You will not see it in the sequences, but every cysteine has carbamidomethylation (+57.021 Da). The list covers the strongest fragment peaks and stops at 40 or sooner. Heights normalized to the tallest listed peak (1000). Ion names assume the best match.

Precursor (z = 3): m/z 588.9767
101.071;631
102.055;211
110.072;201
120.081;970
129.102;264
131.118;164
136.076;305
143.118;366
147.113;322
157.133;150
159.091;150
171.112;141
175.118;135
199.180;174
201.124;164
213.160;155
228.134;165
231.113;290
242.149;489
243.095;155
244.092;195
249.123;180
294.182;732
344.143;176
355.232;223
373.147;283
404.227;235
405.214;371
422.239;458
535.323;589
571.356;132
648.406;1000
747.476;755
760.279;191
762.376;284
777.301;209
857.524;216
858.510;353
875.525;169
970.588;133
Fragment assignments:
  147.113 y1
  294.182 y2
  422.239 y3
  535.323 y4
  648.406 y5
  747.476 y6
  875.525 y7
  777.301 b7
  129.102 y1-18
  404.227 y3-18
  405.214 y3-17
  858.510 y7-17
  373.147 b3-18
  760.279 b7-17
  102.055 a1
  249.123 a2
  213.160 int. VL
  228.134 int. QV
  242.149 int. LQ
  244.092 int. NE
  355.232 int. LIQ
  101.071 imm Q
  120.081 imm F
Peptide: EFNEEGALQVLIQFK, probability 50%; alternatively EFNEEGALQVLLQFK, probability 50%
Neutral mass: 1763.908 Da

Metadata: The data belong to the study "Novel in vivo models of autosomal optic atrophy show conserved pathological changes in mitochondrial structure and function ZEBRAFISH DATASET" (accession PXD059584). The material is from Danio rerio. Experimental condition: material: larval heads. Protease for the digest: trypsin. Spectrometer: Q Exactive. Note that fragments of known charge are reported as if singly charged.